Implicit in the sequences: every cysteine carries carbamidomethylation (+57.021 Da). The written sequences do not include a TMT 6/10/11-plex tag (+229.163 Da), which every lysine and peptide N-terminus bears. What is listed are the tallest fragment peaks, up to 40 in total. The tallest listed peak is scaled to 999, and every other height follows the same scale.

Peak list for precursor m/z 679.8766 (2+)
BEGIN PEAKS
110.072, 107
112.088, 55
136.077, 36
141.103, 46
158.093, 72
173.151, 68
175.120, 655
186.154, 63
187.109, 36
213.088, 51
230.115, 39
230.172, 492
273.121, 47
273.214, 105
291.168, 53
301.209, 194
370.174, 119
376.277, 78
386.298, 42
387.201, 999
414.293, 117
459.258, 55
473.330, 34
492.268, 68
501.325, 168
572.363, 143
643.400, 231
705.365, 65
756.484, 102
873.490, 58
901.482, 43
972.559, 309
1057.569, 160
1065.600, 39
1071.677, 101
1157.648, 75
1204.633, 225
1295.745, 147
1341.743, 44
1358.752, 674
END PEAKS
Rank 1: ALSAAITDPDR
Match confidence: high
Competing matches: n/a
Modified residues: only the fixed ones; Chemical formula: C55[13C]4H100N15[15N]O20; Calculated mass: 1357.7404 Da; Error: -1.3 ppm; Bonds covered: 8 of 10; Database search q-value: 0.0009; Taxon: Cupriavidus necator; Observed mass: 1357.739 Da
Marked peaks:
* 175.120 = y1
* 387.201 = y3
* 301.209 = b1
* 414.293 = b2
* 501.325 = b3
* 572.363 = b4
* 643.400 = b5
* 756.484 = b6
* 972.559 = b8
* 158.093 = y1-NH3
* 273.121 = y2-NH3
* 370.174 = y3-NH3
* 273.214 = a1
* 386.298 = a2
* 473.330 = a3
* 1358.752 = precursor
* 213.088 = internal DP
* 230.115 = internal SAA
* 112.088 = Imm-R-NH3
* 230.172 = tag ion

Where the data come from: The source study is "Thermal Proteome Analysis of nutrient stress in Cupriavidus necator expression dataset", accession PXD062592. The origin of the sample is Cupriavidus necator H16. Enzyme: trypsin. MS/MS acquired on Q Exactive. Note that fragments of known charge are reported as if singly charged.